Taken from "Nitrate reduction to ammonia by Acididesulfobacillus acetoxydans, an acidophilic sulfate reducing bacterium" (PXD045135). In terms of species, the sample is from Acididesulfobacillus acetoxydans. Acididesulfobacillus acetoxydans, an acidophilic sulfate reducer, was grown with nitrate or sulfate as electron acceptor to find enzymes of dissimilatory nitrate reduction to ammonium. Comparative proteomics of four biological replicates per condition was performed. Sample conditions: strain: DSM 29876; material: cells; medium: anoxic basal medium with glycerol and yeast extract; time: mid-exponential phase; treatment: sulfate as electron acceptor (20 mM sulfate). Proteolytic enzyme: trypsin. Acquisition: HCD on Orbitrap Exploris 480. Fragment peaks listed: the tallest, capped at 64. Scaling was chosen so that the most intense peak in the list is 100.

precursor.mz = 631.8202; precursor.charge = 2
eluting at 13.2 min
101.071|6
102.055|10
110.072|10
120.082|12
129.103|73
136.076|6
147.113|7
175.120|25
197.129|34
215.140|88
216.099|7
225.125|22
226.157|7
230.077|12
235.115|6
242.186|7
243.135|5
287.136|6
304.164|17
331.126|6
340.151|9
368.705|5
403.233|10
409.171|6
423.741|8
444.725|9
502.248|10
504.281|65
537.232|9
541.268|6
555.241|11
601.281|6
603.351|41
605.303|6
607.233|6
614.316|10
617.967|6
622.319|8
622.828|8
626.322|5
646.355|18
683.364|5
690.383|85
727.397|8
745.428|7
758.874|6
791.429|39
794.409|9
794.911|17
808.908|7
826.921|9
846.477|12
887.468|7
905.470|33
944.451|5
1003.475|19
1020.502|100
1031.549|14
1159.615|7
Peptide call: EIDNTSVTVER 0.99
Theoretical neutral mass: 1261.6150 Da
Precursor mass error: +8.6 ppm
Explained intensity: 62%
Protein match: Electron transfer flavoprotein small subunit (DEACI_2541, A0A8S0WZA0)
Residues: 152-162
Order not fixed by the main ion series: E1-I2
Fragment ions:
101.071|6 unknown
102.055|10 a1
110.072|10 unknown
120.082|12 unknown
129.103|73 unknown
136.076|6 unknown
147.113|7 unknown
175.120|25 y1
197.129|34 unknown
215.140|88 a2
216.099|7 int. NT
225.125|22 b2-H2O
226.157|7 unknown
230.077|12 int. DN
235.115|6 unknown
242.186|7 unknown
243.135|5 b2
287.136|6 y2-NH3
304.164|17 y2
331.126|6 int. DNT
340.151|9 b3-H2O
368.705|5 unknown
403.233|10 y3
409.171|6 unknown
423.741|8 unknown
444.725|9 y8-NH3²⁺
502.248|10 unknown
504.281|65 y4
537.232|9 unknown
541.268|6 unknown
555.241|11 b5-H2O
601.281|6 unknown
603.351|41 y5
605.303|6 unknown
607.233|6 unknown
614.316|10 unknown
617.967|6 unknown
622.319|8 unknown
622.828|8 unknown
626.322|5 unknown
646.355|18 unknown
683.364|5 unknown
690.383|85 y6
727.397|8 unknown
745.428|7 unknown
758.874|6 unknown
791.429|39 y7
794.409|9 unknown
794.911|17 unknown
808.908|7 unknown
826.921|9 unknown
846.477|12 unknown
887.468|7 y8-H2O
905.470|33 y8
944.451|5 unknown
1003.475|19 y9-NH3
1020.502|100 y9
1031.549|14 unknown
1159.615|7 unknown